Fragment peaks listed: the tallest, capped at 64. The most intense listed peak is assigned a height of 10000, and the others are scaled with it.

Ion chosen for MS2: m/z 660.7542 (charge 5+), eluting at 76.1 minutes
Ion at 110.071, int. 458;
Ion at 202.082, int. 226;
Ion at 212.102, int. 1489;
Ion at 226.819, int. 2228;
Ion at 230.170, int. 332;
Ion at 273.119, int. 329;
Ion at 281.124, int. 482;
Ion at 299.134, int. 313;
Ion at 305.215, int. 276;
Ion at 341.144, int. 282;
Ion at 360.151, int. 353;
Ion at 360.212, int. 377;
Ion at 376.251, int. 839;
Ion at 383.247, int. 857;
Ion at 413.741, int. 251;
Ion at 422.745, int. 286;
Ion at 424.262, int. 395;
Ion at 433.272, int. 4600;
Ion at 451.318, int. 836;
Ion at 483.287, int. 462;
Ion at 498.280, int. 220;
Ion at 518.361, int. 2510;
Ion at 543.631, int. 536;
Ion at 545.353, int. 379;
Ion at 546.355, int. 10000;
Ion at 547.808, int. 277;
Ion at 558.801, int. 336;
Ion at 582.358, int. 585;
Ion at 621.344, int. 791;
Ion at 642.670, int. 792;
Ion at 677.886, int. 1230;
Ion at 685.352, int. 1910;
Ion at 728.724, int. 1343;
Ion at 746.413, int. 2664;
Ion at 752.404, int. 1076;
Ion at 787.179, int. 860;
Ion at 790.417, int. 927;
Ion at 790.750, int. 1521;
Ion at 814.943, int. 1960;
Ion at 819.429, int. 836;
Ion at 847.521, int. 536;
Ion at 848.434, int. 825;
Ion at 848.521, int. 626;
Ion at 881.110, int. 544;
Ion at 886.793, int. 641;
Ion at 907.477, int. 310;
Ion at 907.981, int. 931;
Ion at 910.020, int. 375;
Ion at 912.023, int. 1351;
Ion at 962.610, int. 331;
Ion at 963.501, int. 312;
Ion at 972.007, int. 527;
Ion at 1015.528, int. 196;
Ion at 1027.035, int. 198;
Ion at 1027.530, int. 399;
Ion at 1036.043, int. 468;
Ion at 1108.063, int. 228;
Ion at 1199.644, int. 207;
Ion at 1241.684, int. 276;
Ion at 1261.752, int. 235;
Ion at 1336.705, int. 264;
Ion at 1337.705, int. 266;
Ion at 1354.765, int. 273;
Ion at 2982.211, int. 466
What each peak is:
- 383.247: y(4)++
- 483.287: y(6)++
- 547.808: y(7)++
- 1241.684: y(8)+
- 621.344: y(8)++
- 1354.765: y(9)+
- 677.886: y(9)++
- 746.413: y(10)++
- 814.943: y(11)++
- 543.631: y(11)+++
- 907.981: y(12)++
- 972.007: y(13)++
- 1036.043: y(14)++
- 728.724: y(15)+++
- 752.404: y(16)+++
- 790.417: y(17)+++
- 819.429: y(18)+++
- 848.434: y(19)+++
- 376.251: b(1)+
- 433.272: b(2)+
- 546.355: b(3)+
- 963.501: y(13)-NH3++
- 1027.035: y(14)-H2O++
- 518.361: a(3)+
- 202.082: internal NS
- 212.102: internal PN
- 273.119: internal SNA
- 281.124: internal PNS-H2O
- 299.134: internal PNS
- 360.151: internal SSNA
- 110.071: immonium H
- 305.215: whole tag
- 790.750: y(17)+++ isotope
- 1027.530: y(14)-H2O++ isotope
Interpretation: [TMTpro]-AGLPNSSNALQQWHHLFEAEGTK[TMTpro]R
Probability: 0.99
Modifications: a TMTpro tag on the N-terminus and a TMTpro tag on K23
Molecular formula: C134[13C]14H229N39[15N]4O42
Calculated monoisotopic mass: 3298.7456 Da
Precursor mass error: -3.3 ppm
Bonds covered: 18 of 23
Observed mass: 3298.735 Da

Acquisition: The proteins were cleaved with trypsin. MS/MS acquired on Orbitrap Fusion Lumos.